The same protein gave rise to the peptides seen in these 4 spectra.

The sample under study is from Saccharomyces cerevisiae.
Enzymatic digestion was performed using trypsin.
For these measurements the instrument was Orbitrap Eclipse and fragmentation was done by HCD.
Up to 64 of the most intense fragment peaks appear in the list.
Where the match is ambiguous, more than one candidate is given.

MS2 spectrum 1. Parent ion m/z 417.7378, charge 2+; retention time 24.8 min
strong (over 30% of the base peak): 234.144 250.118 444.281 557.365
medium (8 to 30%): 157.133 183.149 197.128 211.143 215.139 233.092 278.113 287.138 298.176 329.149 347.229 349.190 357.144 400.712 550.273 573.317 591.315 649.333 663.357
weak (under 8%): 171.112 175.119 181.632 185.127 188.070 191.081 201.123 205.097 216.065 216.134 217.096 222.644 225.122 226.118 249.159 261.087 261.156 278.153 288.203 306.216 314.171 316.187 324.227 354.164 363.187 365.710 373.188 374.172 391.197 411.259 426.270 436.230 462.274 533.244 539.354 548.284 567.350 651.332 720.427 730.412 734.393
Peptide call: NYLPLSK, probability 0.99
Peaks accounted for:
* 234.144 = y2
* 347.229 = y3
* 444.281 = y4
* 222.644 = y4++
* 557.365 = y5
* 720.427 = y6
* 278.113 = b2
* 391.197 = b3
* 216.134 = y2-H2O
* 426.270 = y4-H2O
* 539.354 = y5-H2O
* 261.087 = b2-NH3
* 373.188 = b3-H2O
* 374.172 = b3-NH3
* 250.118 = a2
* 183.149 = LP-CO internal
* 201.123 = LS internal
* 211.143 = LP internal
* 298.176 = PLS internal
* 324.227 = LPL internal
* 411.259 = LPLS internal

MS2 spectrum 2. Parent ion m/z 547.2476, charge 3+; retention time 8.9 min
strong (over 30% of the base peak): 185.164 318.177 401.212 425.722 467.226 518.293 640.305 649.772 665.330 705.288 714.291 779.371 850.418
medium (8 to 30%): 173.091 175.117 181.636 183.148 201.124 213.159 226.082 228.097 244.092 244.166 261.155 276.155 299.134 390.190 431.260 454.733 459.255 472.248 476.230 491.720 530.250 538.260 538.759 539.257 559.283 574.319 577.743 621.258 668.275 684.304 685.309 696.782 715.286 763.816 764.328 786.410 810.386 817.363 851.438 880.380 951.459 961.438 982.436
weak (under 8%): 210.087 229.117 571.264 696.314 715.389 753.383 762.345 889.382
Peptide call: IVEGSGDGDNHSAPER, probability 0.99
Peaks accounted for:
* 175.117 = y1
* 401.212 = y3
* 472.248 = y4
* 559.283 = y5
* 810.386 = y7
* 982.436 = y9
* 491.720 = y9++
* 577.743 = y11++
* 621.258 = y12++
* 649.772 = y13++
* 714.291 = y14++
* 763.816 = y15++
* 213.159 = b2
* 705.288 = y14-H2O++
* 185.164 = a2

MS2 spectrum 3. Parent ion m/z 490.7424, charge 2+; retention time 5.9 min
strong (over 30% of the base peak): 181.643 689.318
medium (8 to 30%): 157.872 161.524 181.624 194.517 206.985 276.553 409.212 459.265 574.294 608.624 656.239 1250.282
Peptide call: YKDDGNLR, probability 0.99
Peaks accounted for:
* 459.265 = y4
* 574.294 = y5
* 689.318 = y6
* 409.212 = y7++

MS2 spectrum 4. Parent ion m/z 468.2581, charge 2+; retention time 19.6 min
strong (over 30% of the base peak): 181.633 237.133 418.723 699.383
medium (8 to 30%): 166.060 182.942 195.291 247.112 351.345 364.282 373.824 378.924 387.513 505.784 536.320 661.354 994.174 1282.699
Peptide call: VHYFITR, probability 0.95
Peaks accounted for:
* 536.320 = y4
* 699.383 = y5
* 418.723 = y6++
* 237.133 = b2

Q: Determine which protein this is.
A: Calcium permeable stress-gated cation channel 1 (CSC1, Q06538).

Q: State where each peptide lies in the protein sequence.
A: YKDDGNLR (67-74), IVEGSGDGDNHSAPER (162-177), VHYFITR (406-412), NYLPLSK (735-741).

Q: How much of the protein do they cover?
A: The peptides include 38 of the 782 residues of the protein (5%).